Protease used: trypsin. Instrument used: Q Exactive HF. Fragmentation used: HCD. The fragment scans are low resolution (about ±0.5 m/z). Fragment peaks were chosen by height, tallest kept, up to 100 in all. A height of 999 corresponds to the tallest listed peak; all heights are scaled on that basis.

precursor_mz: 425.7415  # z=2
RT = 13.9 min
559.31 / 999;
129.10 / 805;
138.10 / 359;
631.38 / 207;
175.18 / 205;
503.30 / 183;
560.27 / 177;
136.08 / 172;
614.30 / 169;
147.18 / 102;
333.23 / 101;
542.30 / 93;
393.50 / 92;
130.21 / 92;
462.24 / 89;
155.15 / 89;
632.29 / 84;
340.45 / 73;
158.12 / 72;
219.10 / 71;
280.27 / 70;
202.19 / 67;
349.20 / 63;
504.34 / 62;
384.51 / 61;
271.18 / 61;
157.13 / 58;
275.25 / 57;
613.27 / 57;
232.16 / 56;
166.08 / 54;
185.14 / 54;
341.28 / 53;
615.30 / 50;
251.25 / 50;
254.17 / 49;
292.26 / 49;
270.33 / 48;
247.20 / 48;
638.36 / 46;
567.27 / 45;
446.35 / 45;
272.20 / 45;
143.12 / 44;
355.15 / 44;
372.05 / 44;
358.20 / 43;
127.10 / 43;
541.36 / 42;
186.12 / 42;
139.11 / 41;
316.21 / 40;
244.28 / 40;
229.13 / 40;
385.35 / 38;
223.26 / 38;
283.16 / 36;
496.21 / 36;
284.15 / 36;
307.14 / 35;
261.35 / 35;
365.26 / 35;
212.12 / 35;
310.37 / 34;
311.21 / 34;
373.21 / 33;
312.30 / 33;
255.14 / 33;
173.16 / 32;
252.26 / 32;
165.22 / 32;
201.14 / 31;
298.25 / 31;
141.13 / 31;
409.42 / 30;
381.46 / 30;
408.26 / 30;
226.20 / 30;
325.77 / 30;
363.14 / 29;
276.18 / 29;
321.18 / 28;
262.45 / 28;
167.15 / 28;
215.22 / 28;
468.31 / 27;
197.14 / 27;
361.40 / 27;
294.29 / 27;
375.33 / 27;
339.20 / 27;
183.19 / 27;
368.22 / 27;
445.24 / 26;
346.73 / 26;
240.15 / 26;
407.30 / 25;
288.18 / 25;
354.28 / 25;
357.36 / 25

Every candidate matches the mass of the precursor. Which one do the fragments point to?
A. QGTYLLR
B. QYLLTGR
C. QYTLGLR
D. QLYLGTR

The answer is B. The b and y ion matches total 6 for A, 9 for B, 7 for C and 6 for D.

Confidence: 98%
Peak annotations:
- 136.08: Imm-Y
- 175.18: y1
- 232.16: y2
- 292.26: b2
- 333.23: y3
- 446.35: y4
- 542.30: y5-NH3
- 559.31: y5
- 560.27: y5 isotope